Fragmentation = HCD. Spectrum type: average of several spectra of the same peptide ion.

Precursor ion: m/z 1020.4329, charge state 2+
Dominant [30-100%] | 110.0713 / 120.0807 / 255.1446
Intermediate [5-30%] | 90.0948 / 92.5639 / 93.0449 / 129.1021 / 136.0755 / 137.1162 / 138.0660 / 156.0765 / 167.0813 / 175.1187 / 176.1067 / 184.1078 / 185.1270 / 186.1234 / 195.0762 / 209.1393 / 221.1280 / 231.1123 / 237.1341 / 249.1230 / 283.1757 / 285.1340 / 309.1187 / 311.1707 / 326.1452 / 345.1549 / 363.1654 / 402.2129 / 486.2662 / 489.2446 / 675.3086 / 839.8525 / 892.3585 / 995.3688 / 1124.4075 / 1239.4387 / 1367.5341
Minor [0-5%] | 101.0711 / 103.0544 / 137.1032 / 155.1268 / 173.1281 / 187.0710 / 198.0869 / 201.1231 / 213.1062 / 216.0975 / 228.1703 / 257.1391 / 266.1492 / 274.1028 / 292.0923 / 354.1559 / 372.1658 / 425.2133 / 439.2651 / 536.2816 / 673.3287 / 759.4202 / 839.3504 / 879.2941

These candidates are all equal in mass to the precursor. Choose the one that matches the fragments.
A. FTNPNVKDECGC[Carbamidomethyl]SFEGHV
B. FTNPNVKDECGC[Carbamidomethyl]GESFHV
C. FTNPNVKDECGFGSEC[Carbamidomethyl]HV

Option: B; peptide: FTNPNVKDECGC[Carbamidomethyl]GESFHV. Matches among the b and y ions: 11 for A, 13 for B and 10 for C.

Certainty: 0.99
Labelled peaks:
  110.0713 H immonium
  120.0807 F immonium
  187.0710 internal GE
  198.0869 internal TN-H2O
  216.0975 internal TN
  221.1280 a2+
  228.1703 internal VK
  231.1123 b2-H2O+
  237.1341 y2-H2O+
  249.1230 b2+
  255.1446 y2+
  257.1391 internal FH-CO
  274.1028 internal GES
  285.1340 internal FH
  311.1707 internal PNV
  326.1452 internal NPN
  345.1549 b3-H2O+
  354.1559 internal SFH-H2O
  363.1654 b3+
  372.1658 internal SFH
  402.2129 y3+
  425.2133 internal NPNV
  439.2651 internal PNVK
  489.2446 y4+
  673.3287 b6+
  675.3086 y6+
  839.3504 y15++
  839.8525 y15++ 13C
  892.3585 y8+
  995.3688 y9+
  1124.4075 y10+
  1239.4387 y11+
  1367.5341 y12+